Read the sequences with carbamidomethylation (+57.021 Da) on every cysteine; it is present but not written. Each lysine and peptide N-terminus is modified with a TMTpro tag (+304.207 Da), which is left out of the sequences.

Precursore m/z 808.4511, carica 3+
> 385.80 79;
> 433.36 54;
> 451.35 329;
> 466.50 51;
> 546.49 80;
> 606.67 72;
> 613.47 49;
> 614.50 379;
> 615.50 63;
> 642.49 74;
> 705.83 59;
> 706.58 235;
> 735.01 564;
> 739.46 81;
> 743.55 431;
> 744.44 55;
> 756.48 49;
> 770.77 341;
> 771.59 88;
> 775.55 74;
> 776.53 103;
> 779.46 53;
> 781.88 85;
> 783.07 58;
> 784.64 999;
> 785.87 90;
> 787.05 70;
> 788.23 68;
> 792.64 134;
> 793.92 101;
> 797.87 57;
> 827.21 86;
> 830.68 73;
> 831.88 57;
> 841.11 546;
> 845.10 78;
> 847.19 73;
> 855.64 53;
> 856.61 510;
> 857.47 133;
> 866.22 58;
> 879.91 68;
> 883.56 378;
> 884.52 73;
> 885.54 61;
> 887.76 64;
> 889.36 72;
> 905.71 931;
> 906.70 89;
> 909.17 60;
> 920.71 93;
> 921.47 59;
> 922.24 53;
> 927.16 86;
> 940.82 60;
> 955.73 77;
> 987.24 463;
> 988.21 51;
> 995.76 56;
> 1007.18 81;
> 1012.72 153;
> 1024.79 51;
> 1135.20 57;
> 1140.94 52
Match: HNDVIPTMAQGVIEYK (confident)
Elemental formula: C96[13C]14H177N23[15N]4O31S | Calculated monoisotopic mass: 2422.3176 Da | Precursor error: +5.7 ppm | Bond coverage: 9 of 15 | Species: Homo sapiens | Observed mass: 2422.331 Da
Ions assigned: 784.64 [b12 2+]; 905.71 [b14 2+]; 735.01 [b11 2+]; 841.11 [b13 2+]; 856.61 [y4]; 987.24 [b15 2+]; 743.55 [y3]; 614.50 [y2]; 883.56 [b5]; 770.77 [y11 2+]; 451.35 [y1]; 706.58 [b10 2+]; 1012.72 [y6]; 857.47 [y4 M+1]; 385.80 [b4 2+]; 955.73 [y5]; 642.49 [b9 2+]; 884.52 [b5 M+1]; 615.50 [y2 M+1]; 744.44 [y3 M+1]; 855.64 [a5]

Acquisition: Derived from Homo sapiens. The sample: strain: Ramos; material: cells. Digestion was done with trypsin. Method used for fragmentation: CID. Fragment m/z values are accurate only to about 0.5.